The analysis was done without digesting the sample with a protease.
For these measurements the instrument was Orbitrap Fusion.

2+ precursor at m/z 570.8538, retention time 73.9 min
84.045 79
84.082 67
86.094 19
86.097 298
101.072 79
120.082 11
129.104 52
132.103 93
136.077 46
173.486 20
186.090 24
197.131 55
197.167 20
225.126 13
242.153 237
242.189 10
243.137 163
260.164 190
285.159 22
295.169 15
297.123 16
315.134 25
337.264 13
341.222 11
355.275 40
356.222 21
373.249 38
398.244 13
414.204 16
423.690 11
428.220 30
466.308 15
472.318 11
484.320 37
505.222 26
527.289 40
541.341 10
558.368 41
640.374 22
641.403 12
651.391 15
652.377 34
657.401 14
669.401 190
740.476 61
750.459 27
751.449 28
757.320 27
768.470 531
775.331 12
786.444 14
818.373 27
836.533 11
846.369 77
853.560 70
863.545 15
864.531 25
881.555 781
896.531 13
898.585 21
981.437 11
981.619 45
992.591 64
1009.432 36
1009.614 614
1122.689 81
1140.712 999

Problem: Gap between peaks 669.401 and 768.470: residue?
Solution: Subtraction gives 99.069, which matches the residue mass of valine (V) (99.068).

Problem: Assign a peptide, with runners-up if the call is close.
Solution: KLLEGQVIQL, 99%

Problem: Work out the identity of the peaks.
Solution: 84.045 -> imm. E-H2O, 84.082 -> imm. K-NH3, 86.097 -> imm. L/I, 101.072 -> imm. Q, 132.103 -> y1, 186.090 -> internal-GQ, 242.153 -> y2-H2O, 242.189 -> b2, 243.137 -> y2-NH3, 260.164 -> y2, 285.159 -> internal-GQV, 297.123 -> internal-EGQ-H2O, 315.134 -> internal-EGQ, 337.264 -> b3-H2O, 341.222 -> internal-QVI, 355.275 -> b3, 356.222 -> y3-NH3, 373.249 -> y3, 398.244 -> internal-GQVI, 414.204 -> internal-EGQV, 428.220 -> internal-LEGQ, 466.308 -> b4-H2O, 472.318 -> y4, 484.320 -> b4, 541.341 -> b5, 640.374 -> y6-NH3, 641.403 -> a6, 651.391 -> b6-H2O, 652.377 -> b6-NH3, 657.401 -> y6, 669.401 -> b6, 740.476 -> a7, 750.459 -> b7-H2O, 751.449 -> b7-NH3, 768.470 -> b7, 786.444 -> y7, 853.560 -> a8, 863.545 -> b8-H2O, 864.531 -> b8-NH3, 881.555 -> b8, 981.619 -> a9, 992.591 -> b9-NH3, 1009.614 -> b9, 1140.712 -> prec

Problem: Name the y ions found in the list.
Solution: y1, y2, y3, y4, y6 and y7.

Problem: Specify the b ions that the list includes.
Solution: b2, b3, b4, b5, b6, b7, b8 and b9.

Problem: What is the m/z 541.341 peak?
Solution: The signal at m/z 541.341 corresponds to b5, namely the first 5 residues (KLLEG), charge 1+.

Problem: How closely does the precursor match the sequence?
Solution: By calculation the m/z is 570.8530, which means an error of +1.4 ppm.